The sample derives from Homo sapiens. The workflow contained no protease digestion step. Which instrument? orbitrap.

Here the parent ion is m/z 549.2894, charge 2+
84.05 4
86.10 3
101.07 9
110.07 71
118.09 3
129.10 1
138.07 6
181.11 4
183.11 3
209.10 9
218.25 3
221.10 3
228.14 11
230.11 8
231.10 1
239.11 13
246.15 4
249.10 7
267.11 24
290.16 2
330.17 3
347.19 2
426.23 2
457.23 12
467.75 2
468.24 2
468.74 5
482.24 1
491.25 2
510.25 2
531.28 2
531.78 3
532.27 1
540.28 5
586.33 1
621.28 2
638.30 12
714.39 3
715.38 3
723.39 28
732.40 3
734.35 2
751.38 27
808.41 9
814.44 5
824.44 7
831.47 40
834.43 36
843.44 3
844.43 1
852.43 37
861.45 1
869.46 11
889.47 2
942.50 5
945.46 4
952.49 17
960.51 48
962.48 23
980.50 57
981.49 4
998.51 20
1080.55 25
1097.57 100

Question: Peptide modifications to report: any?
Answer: Negative.

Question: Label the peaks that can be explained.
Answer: 84.05: Imm-E-H2O, 86.10: Imm-L/I, 101.07: Imm-Q, 110.07: Imm-H, 118.09: y1+, 228.14: y2-H2O+, 230.11: internal-TQ, 239.11: a2+, 246.15: y2+, 249.10: b2-H2O+, 267.11: b2+, 330.17: y3-NH3+, 347.19: y3+, 482.24: b8-NH3++, 510.25: b4+, 540.28: precursor-H2O++, 621.28: b5-NH3+, 638.30: b5+, 723.39: a6+, 734.35: b6-NH3+, 751.38: b6+, 814.44: y7-NH3+, 824.44: a7+, 831.47: y7+, 834.43: b7-H2O+, 852.43: b7+, 942.50: y8-H2O+, 960.51: y8+, 962.48: b8-H2O+, 980.50: b8+, 1097.57: precursor+

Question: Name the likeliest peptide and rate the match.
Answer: HESRQITQV (confidence 99%)

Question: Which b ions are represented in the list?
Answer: b2, b4, b5, b6, b7 and b8.

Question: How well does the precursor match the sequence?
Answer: Error in ppm: +1.6 (calculated m/z 549.2885).